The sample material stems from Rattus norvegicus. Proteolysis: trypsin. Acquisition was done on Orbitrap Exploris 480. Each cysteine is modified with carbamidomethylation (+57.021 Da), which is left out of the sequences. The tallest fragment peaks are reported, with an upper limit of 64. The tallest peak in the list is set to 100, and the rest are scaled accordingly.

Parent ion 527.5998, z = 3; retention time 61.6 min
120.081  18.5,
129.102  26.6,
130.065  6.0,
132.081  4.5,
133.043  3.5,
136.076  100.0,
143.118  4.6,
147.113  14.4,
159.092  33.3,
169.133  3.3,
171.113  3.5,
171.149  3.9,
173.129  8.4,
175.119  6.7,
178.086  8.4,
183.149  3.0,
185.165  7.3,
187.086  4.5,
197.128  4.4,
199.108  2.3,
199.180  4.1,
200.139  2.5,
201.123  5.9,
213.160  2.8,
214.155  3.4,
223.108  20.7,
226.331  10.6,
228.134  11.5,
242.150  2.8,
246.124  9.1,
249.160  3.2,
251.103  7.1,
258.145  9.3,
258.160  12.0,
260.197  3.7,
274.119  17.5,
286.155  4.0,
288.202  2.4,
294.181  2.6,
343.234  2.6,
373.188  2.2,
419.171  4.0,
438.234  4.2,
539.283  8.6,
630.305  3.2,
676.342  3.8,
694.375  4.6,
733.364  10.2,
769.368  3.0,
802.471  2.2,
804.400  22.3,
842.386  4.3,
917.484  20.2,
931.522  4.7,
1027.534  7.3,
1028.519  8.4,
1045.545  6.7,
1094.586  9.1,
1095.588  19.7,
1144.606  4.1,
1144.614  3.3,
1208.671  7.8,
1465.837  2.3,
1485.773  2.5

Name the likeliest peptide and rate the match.
YSWVQLAGHTGSFK (prob. 99%)

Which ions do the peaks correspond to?
147.113 y1, 294.181 y2, 438.234 y4, 539.283 y5, 676.342 y6, 733.364 y7, 804.400 y8, 917.484 y9, 1045.545 y10, 1144.614 y11, 251.103 b2, 129.102 y1-H2O, 1027.534 y10-H2O, 1028.519 y10-NH3, 419.171 b3-H2O, 223.108 a2, 200.139 internal VQ-CO, 214.155 internal QL-CO, 228.134 internal VQ, 242.150 internal QL, 246.124 internal SW-CO, 258.160 internal WV-CO, 274.119 internal SW, 286.155 internal WV, 373.188 internal SWV, 120.081 imm F, 136.076 imm Y, 159.092 imm W

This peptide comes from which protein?
Inositol-trisphosphate 3-kinase A (Itpka, P17105), residues 184 to 197.